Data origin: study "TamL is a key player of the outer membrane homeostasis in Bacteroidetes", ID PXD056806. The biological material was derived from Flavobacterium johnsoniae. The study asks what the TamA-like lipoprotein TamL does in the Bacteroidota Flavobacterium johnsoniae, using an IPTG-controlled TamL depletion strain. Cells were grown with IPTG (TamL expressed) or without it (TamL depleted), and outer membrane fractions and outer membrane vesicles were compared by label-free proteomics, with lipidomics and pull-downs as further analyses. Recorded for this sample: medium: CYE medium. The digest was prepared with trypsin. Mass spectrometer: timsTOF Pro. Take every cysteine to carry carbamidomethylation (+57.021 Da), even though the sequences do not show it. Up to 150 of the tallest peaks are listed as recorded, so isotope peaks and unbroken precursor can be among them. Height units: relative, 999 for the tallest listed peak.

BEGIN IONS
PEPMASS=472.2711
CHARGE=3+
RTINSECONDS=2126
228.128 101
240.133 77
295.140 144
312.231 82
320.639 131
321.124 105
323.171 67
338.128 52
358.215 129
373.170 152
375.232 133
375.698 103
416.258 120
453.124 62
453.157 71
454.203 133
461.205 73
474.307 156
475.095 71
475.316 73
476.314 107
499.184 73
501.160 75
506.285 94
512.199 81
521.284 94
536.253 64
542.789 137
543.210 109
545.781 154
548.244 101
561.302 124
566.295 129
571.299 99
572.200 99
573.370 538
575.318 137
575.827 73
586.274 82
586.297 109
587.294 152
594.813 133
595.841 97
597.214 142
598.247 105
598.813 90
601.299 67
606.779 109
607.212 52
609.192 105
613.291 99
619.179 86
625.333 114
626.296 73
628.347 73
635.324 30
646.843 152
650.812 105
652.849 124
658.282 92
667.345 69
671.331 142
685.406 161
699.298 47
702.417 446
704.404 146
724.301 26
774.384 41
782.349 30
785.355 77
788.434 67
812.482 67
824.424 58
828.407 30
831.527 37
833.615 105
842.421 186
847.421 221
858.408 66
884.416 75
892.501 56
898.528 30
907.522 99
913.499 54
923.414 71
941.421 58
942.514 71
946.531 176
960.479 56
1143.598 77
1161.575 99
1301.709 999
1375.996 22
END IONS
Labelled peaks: y3 +LSR = 375.23; y4 +V = 474.31; y5 +V = 573.37; y6 +E = 702.42; y10^2+ = 594.81; y11 +L = 1301.71; b7 = 842.42; y3-NH3 = 358.22; y7-H2O = 812.48; y10-NH3^2+ = 586.30; b7-H2O = 824.42; internal EDK = 373.17
Top hit: ILNEDKEVVLSR [confident]
Chemical formula: C61H107N17O21 | Mass error: +6.2 ppm | Matched intensity: 30% | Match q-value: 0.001